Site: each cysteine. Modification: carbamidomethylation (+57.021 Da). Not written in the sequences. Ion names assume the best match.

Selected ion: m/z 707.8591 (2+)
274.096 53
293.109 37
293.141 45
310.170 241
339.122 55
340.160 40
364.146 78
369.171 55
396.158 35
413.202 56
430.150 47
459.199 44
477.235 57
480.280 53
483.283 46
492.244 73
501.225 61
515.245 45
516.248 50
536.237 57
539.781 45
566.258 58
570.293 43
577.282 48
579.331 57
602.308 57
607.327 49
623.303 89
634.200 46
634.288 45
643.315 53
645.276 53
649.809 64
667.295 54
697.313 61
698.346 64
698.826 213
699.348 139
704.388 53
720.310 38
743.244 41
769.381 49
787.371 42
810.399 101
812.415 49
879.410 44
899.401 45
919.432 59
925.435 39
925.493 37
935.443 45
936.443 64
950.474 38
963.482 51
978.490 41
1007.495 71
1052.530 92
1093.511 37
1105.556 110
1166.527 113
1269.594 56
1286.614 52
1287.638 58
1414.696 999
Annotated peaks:
- y4, 480.280
- b4, 492.244
- p-NH3²⁺, 699.348
- y7, 810.399
- b8, 935.443
- y9, 1052.530
- b10, 1105.556
- y11-NH3, 1269.594
- y11, 1286.614
Candidate: KAYELQSDAVYK - highly likely
Modifications: none | Chemical formula: C64H99N15O21 | Monoisotopic mass: 1413.7140 Da | Error: -7.3 ppm | Explained intensity: 15% | Bonds covered: 6 of 11 | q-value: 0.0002 | Protein: Nebulin (Neb, A0A571BF58) | Protein positions: 4826-4837 | Organism: Mus musculus | Measured neutral mass: 1413.704 Da | Order taken from the database: A2-Y3, Q6-D8, A9-V10, Y11-K12

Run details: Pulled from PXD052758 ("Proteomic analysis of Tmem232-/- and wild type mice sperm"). Taxonomy: Mus musculus. Experimental condition: material: sperm from caudal epididymis; time: 8 weeks old; multiplexed genotypes: Tmem232 knockout and wild type. The peptides come from proteins digested with trypsin. Tandem mass spectra were obtained on timsTOF Pro. Note that fragments of known charge are reported as if singly charged.